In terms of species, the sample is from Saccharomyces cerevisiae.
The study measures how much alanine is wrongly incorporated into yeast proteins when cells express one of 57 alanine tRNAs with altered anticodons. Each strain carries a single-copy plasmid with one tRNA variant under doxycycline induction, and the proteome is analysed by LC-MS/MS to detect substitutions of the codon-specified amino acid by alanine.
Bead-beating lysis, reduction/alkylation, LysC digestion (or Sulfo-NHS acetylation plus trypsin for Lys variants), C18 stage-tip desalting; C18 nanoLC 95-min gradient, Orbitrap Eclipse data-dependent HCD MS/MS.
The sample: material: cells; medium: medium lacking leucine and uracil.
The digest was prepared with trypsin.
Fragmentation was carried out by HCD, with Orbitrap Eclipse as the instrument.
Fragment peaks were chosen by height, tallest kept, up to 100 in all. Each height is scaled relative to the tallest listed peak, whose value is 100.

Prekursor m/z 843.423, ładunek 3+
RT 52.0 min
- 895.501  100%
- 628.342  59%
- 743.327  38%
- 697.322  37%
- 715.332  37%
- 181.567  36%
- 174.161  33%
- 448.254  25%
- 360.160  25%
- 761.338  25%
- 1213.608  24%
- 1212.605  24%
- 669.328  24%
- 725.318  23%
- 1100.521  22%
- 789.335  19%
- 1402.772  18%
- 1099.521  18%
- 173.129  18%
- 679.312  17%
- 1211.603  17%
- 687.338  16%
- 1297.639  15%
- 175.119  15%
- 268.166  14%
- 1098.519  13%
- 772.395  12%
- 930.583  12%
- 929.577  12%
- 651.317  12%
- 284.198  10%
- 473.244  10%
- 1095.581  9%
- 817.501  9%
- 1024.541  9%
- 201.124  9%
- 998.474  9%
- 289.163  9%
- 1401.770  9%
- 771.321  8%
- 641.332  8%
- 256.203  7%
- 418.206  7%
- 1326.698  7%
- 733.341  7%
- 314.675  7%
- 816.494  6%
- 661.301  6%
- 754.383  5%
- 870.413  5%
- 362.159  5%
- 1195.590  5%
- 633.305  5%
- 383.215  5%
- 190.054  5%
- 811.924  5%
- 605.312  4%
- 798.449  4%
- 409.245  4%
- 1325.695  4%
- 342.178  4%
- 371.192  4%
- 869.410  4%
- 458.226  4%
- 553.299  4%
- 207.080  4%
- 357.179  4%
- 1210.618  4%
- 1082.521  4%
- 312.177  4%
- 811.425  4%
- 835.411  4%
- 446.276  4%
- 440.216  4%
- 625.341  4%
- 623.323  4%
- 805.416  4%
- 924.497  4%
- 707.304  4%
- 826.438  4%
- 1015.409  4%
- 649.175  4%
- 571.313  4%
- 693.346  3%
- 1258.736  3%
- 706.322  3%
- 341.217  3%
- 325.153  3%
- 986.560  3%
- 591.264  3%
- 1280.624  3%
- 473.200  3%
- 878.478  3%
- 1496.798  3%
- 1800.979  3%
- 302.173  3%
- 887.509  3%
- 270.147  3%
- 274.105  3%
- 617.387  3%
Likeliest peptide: SITSSLSDVNGK[Acetyl]SDAEPK[Acetyl]PIENR [90%]
Mods: acetylation on K12 and acetylation on K18
Theoretical neutral mass: 2527.2402 Da
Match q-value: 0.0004
Protein match: Nucleoporin NUP145 (NUP145, P49687)
Residues: 247-269
Measured neutral mass: 2527.247 Da
Peak labels: {"y7": 895.501, "y5": 628.342, "y7(2+)": 448.254, "b12-18": 1213.608, "y22-17(2+)": 1212.605, "a2": 173.129, "y11": 1297.639, "y1": 175.119, "b13-17(2+)": 651.317, "y9": 1095.581, "y8": 1024.541, "b2": 201.124, "y2": 289.163, "y3": 418.206, "y5(2+)": 314.675, "y6": 798.449, "int NGK[Acetyl]": 342.178, "b4-18": 371.192, "b5-18": 458.226, "int IEN": 357.179, "y10": 1210.618, "b6-18": 571.313, "y11-17": 1280.624, "y7-17": 878.478, "b3": 302.173, "int SDA": 274.105}